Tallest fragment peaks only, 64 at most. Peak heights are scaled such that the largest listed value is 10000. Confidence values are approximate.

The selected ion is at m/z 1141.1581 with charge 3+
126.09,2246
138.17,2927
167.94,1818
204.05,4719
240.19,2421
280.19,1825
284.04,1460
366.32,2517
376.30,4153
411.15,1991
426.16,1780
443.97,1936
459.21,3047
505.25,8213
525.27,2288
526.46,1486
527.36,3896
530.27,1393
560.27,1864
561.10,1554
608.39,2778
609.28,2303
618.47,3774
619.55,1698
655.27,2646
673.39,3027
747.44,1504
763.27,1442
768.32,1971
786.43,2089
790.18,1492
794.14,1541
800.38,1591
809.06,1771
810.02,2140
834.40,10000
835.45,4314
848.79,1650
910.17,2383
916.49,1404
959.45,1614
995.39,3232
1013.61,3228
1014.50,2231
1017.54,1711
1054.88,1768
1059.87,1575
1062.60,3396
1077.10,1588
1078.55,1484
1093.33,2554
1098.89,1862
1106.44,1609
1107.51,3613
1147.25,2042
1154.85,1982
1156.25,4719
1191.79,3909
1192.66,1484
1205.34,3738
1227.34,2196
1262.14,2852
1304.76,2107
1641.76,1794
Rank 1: DSQQTLINIPS(ph)LNDS(ph)DSEIEDISEIESNR
Posterior probability: 45%
Alternative assignments: DSQQTLINIPS(ph)LNDSDS(ph)EIEDISEIESNR (40%); DSQQTLINIPSLNDS(ph)DS(ph)EIEDISEIESNR (15%)
Source protein: Tight junction protein 2 (TJP2, Q9UDY2)
Protein positions: 384-412
Species: Homo sapiens
Precursor neutral mass: 3420.452 Da
Matched peaks, taking the likeliest candidate: 376.30 -> y3, 459.21 -> b4, 505.25 -> y4, 560.27 -> b5, 618.47 -> y5, 619.55 -> y5+i, 655.27 -> b6-H2O, 673.39 -> b6, 747.44 -> y6, 768.32 -> b7-H2O, 786.43 -> b7, 834.40 -> y7, 835.45 -> y7+i, 959.45 -> y16²⁺, 995.39 -> b17²⁺, 1013.61 -> b9, 1014.50 -> b9+i, 1059.87 -> b18²⁺, 1062.60 -> y9, 1156.25 -> y20-H3PO4²⁺ or y19²⁺, 1191.79 -> y10, 1192.66 -> y10+i, 1205.34 -> y20²⁺, 1304.76 -> y11

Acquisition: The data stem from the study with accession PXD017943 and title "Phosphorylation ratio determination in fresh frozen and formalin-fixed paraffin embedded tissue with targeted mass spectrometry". The analysed material came from Homo sapiens. Recorded for this sample: material: fresh frozen brain tissue; clinical group: glioblastoma multiforme. The instrument used was Orbitrap Fusion Lumos. Fragment m/z values are accurate only to about 0.5.